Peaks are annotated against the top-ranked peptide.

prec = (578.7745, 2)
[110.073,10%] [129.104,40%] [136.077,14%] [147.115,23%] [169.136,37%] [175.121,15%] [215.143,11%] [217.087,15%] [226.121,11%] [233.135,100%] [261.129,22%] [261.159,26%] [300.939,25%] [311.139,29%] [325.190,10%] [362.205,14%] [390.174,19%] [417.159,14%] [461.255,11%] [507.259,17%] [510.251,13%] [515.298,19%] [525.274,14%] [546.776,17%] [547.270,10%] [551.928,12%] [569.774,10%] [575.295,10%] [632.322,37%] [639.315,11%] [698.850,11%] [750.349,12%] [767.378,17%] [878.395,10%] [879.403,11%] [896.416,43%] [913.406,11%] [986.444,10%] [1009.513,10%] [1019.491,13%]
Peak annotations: y1-H2O+ = 129.104, imm Y = 136.077, y1+ = 147.115, a2+ = 233.135, b2+ = 261.129, y2+ = 261.159, y3+ = 362.205, b3+ = 390.174, y4-H2O+ = 507.259, y4+ = 525.274, prec-CH4SO++ = 546.776, prec-H2O++ = 569.774, y5+ = 639.315, y6-NH3+ = 750.349, y6+ = 767.378, y7-H2O+ = 878.395, y7-NH3+ = 879.403, y7+ = 896.416, y8+ = 1009.513
Sequence: M[Oxidation]IEQNYTNK 99%
Modified residues: oxidation on M1; Formula: C48H77N13O18S; Theoretical neutral mass: 1155.5230 Da; Precursor mass error: +9.9 ppm; Bonds covered: 8 of 8; Order not shown by the fragments: none

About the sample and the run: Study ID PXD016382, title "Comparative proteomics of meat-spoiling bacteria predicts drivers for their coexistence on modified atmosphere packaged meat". The proteins underwent trypsin digestion. Precursors were fragmented using HCD; instrument: Q Exactive HF-X.